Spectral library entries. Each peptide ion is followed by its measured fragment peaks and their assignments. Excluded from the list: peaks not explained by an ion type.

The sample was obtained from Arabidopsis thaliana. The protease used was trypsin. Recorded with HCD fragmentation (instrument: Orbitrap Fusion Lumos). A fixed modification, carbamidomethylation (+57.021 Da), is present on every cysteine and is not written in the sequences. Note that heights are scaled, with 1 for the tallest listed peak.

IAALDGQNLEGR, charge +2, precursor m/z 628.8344
<pre>
    157.134 | 0.449 (a2)
    175.119 | 0.162 (y1)
    185.129 | 0.821 (b2)
    232.141 | 0.169 (y2)
    256.167 | 0.514 (b3)
    300.157 | 0.166 (int ALD)
    361.185 | 0.115 (y3)
    588.312 | 0.153 (y5)
    773.393 | 0.695 (y7)
    888.422 | 1.000 (y8)
    1001.505 | 0.381 (y9)
    1072.541 | 0.514 (y10)
    1143.570 | 0.275 (y11)
</pre>
Confidence: 0.99

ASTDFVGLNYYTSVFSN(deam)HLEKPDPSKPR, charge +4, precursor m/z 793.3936
<pre>
    159.076 | 0.078 (b2)
    171.112 | 0.081 (int GL)
    175.118 | 0.086 (y1)
    200.139 | 0.075 (int LN-CO)
    228.134 | 0.091 (int LN)
    242.113 | 0.093 (b3-H2O)
    250.118 | 0.141 (int NY-CO)
    263.102 | 0.066 (int DF)
    278.114 | 0.079 (int NY)
    285.155 | 0.151 (int GLN)
    364.148 | 0.082 (int TDF)
    522.218 | 0.073 (b5)
    584.350 | 1.000 (y5)
    652.359 | 0.094 (y11 2+)
    753.383 | 0.097 (y13 2+)
    796.428 | 0.242 (y7)
    826.924 | 0.171 (y14 2+)
    827.424 | 0.248 (y14 2+ isotope)
    876.448 | 0.112 (y15 2+)
    919.972 | 0.217 (y16 2+)
    970.497 | 0.427 (y17 2+)
    1043.518 | 0.120 (y18-NH3 2+)
    1052.026 | 0.407 (y18 2+)
    1133.557 | 0.222 (y19 2+)
    1166.651 | 0.079 (y10)
    1190.584 | 0.121 (y20 2+)
    1275.633 | 0.067 (y22 2+)
</pre>
Confidence: 0.95

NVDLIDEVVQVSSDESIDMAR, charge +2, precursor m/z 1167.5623
<pre>
    175.119 | 0.158 (y1)
    186.124 | 0.224 (a2)
    214.119 | 0.432 (b2)
    229.119 | 0.123 (int DL)
    246.156 | 0.106 (y2)
    329.146 | 0.762 (b3)
    342.204 | 0.102 (int DLI)
    344.146 | 0.106 (int DEV)
    377.197 | 0.511 (y3)
    414.236 | 0.117 (a4)
    442.231 | 0.497 (b4)
    457.231 | 0.110 (int DLID)
    492.224 | 0.194 (y4)
    555.316 | 0.161 (b5)
    670.344 | 0.128 (b6)
    692.341 | 0.180 (y6)
    799.385 | 0.198 (b7)
    821.385 | 0.368 (y7)
    898.457 | 0.183 (b8)
    936.408 | 0.096 (y8)
    1023.442 | 0.224 (y9)
    1110.475 | 1.000 (y10)
    1209.544 | 0.537 (y11)
    1319.594 | 0.125 (y12-H2O)
    1320.583 | 0.237 (y12-NH3)
    1337.600 | 0.549 (y12)
    1436.670 | 0.680 (y13)
    1535.738 | 0.232 (y14)
    1664.777 | 0.132 (y15)
    1779.807 | 0.352 (y16)
    1892.884 | 0.103 (y17)
</pre>
Confidence: 0.99

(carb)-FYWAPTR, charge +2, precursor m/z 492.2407
<pre>
    120.081 | 0.600 (Imm-F)
    136.076 | 0.659 (Imm-Y)
    159.092 | 0.312 (Imm-W)
    163.087 | 0.524 (a1)
    175.119 | 0.120 (y1)
    191.082 | 0.382 (b1)
    199.108 | 0.017 (int PT)
    230.129 | 0.025 (int WA-CO)
    258.123 | 0.023 (int WA)
    276.168 | 0.017 (y2)
    307.159 | 0.056 (y5-NH3 2+)
    315.672 | 0.015 (y5 2+)
    322.155 | 0.051 (int YW-CO)
    350.150 | 0.058 (int YW)
    354.145 | 0.109 (b2)
    356.194 | 0.157 (y3-NH3)
    373.220 | 0.417 (y3)
    427.232 | 0.050 (y4-NH3)
    444.257 | 0.687 (y4)
    613.313 | 0.021 (y5-NH3)
    630.337 | 1.000 (y5)
    793.400 | 0.388 (y6)
</pre>
Confidence: 0.90